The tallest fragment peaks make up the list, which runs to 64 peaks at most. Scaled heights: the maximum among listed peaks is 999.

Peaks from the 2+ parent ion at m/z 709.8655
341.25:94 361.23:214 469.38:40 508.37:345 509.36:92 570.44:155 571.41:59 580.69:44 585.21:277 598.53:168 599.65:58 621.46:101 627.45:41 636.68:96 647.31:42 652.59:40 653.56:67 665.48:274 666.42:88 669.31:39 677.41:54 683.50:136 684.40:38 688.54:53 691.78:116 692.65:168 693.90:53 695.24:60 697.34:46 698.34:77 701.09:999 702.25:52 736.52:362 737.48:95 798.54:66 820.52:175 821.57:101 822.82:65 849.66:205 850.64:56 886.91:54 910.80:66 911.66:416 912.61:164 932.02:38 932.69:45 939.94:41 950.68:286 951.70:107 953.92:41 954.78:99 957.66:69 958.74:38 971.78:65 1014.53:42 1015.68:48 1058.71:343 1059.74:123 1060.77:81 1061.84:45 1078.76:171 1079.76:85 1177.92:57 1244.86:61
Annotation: y3 at 361.23 | y4 at 508.37 | y5 at 621.46 | y6 at 736.52 | y7 at 849.66 | y8 at 950.68 | y9 at 1078.76 | y11 2+ at 653.56 | b3 at 341.25 | b4 at 469.38 | b5 at 570.44 | b6 at 683.50 | b7 at 798.54 | b8 at 911.66 | b9 at 1058.71 | b11 at 1244.86 | y8-H2O at 932.69 | b6-H2O at 665.48 | parent-H2O 2+ at 701.09 | y4 iso1 at 509.36 | b5 iso1 at 571.41 | b6-H2O iso1 at 666.42 | b6 iso1 at 684.40 | y6 iso1 at 737.48 | y7 iso1 at 850.64 | b8 iso1 at 912.61 | y8 iso1 at 951.70 | b9 iso1 at 1059.74 | y9 iso1 at 1079.76
Rank 1: (+42.01)-AQVQTLDIFGER (0.99)
PTMs: acetylation on the N-terminus | Error: -2.6 ppm | Measured neutral mass: 1417.716 Da | Order taken from the database: Q2-V3, G10-E11

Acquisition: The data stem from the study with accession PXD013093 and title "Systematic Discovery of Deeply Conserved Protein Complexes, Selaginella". Organism(s): Selaginella moellendorffii. Sample details: run type: fraction series; material: green tissue; extract: native protein extract, size exclusion chromatography; fraction: SEC fraction 05. Digested with trypsin. Which instrument? Orbitrap Fusion Lumos. Fragment m/z values are accurate only to about 0.5.